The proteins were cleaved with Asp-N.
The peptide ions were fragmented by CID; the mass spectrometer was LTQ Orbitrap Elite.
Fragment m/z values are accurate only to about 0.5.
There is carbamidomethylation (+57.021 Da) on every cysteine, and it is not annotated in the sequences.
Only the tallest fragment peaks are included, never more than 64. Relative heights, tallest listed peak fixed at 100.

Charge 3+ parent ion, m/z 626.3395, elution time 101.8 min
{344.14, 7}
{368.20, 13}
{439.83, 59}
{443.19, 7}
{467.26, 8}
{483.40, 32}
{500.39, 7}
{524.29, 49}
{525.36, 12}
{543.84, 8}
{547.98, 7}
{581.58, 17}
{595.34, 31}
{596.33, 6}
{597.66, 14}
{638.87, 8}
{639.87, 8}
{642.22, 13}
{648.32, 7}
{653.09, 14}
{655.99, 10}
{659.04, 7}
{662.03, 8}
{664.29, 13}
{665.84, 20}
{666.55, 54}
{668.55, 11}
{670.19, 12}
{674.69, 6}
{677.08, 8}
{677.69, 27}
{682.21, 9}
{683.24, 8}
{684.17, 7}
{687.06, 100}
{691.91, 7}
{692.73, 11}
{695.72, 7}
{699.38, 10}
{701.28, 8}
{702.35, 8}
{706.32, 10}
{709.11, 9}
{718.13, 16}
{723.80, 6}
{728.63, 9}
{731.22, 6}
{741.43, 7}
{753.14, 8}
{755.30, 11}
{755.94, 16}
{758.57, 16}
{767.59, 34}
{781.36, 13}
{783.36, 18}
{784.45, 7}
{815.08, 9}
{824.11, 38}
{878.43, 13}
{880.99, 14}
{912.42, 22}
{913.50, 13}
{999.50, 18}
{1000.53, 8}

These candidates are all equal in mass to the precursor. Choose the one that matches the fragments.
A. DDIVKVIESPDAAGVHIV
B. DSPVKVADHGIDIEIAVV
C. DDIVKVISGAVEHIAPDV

Final answer: A, DDIVKVIESPDAAGVHIV. Matched fragment ions of the b and y series: 25 for A, 3 for B and 11 for C.

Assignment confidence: almost certain
Fragment annotation: 439.83 = y9²⁺; 666.55 = y7; 524.29 = y5; 824.11 = y16²⁺ or b16²⁺; 767.59 = y15²⁺; 483.40 = y10²⁺; 595.34 = y6; 912.42 = b8; 999.50 = b9; 783.36 = b7; 718.13 = y14²⁺; 878.43 = y9; 913.50 = b8+i; 368.20 = y3; 781.36 = y8; 525.36 = y5+i; 755.30 = b15²⁺; 706.32 = b14²⁺; 815.08 = b16-H2O²⁺ or y16-H2O²⁺; 1000.53 = b9+i; 467.26 = y4; 784.45 = b7+i; 648.32 = y7-H2O; 344.14 = b3; 500.39 = b9²⁺; 443.19 = b4; 547.98 = y11²⁺; 596.33 = y6+i